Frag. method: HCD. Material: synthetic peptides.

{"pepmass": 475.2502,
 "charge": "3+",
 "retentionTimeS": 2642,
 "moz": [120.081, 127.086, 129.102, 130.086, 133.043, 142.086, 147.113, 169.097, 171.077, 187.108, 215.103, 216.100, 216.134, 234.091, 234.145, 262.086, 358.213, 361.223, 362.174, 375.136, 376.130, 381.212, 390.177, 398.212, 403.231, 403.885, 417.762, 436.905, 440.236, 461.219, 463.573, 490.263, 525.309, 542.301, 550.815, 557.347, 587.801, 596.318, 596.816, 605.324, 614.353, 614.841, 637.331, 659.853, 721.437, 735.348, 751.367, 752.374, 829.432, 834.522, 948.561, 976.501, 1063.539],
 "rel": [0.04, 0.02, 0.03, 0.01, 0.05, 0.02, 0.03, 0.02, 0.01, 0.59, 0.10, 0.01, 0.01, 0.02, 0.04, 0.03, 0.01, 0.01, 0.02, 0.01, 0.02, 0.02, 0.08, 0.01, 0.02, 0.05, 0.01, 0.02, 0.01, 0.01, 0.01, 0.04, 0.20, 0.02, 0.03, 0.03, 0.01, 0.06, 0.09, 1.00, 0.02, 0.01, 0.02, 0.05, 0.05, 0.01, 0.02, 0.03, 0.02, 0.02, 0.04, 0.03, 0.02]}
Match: DVC(+57.02)TNIARIFSK, confident, 99%
PTMs: carbamidomethylation on C3
Elemental formula: C61H102N18O19S
Theoretical neutral mass: 1422.7289 Da
Mass error: -0.1 ppm
Share of listed intensity explained: 80%
Peak assignments: Imm-F (120.081), y1-H2O (129.102), y1-NH3 (130.086), Imm-C(cam) (133.043), y1 (147.113), a2 (187.108), b2 (215.103), int. TN (216.100), y2-H2O (216.134), int. C(+57.02)T-CO (234.091), y2 (234.145), int. C(+57.02)T (262.086), y6++ (361.223), b3 (375.136), int. C(+57.02)TN (376.130), y3 (381.212), y10+++ (403.885), y7++ (417.762), y11+++ (436.905), y9++ (525.309), y10-H2O++ (596.318), y10-NH3++ (596.816), y10++ (605.324), y6 (721.437), y7 (834.522), y8 (948.561)
Further peaks fit a co-eluting peptide: KAPFLLNFSVER [z=3] - y3 (403.231), y4 (490.263), b5 (557.347), y5 (637.331)